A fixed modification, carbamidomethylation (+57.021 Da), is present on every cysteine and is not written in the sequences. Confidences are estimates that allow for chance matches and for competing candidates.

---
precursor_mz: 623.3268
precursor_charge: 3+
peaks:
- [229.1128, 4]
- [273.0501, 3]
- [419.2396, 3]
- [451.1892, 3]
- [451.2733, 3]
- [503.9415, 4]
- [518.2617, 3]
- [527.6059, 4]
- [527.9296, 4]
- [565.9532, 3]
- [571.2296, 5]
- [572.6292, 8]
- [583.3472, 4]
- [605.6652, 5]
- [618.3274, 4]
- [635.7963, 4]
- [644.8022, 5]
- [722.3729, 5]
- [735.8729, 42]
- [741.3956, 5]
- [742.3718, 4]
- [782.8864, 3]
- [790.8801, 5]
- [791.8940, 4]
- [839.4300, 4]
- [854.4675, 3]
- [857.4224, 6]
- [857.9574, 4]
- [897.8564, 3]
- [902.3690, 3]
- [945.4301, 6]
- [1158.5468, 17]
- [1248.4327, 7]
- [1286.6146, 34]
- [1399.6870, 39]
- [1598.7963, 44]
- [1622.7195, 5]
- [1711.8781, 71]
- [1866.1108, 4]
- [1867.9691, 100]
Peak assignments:
1867.97  precursor
1711.88  y14
1598.80  y13
735.87  y12 2+
1399.69  y11
1286.61  y10
1158.55  y9
742.37  y6
451.27  b5-H2O
419.24  y3
Peptide: GVIQAIQK(hib)SDEGHPFR
ID confidence: 0.90
Other contenders: none in contention
PTMs: hydroxyisobutyrylation on K8
Precursor error: -0.1 ppm
Matched intensity: 74%
Neutral mass: 1866.959 Da
Residues the ladder does not order: G1-V2, K8-D10, E11-H13, P14-R16

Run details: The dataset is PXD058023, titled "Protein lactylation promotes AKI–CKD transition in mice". Derived from Mus musculus. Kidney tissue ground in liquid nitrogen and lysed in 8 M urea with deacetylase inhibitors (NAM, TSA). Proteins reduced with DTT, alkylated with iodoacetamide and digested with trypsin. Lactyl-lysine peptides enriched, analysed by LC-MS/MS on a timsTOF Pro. Sample details: material: kidney. Peptides were produced with trypsin as the protease. The spectra were recorded on timsTOF Pro. The software merged each recognised isotope cluster into one peak at charge 1.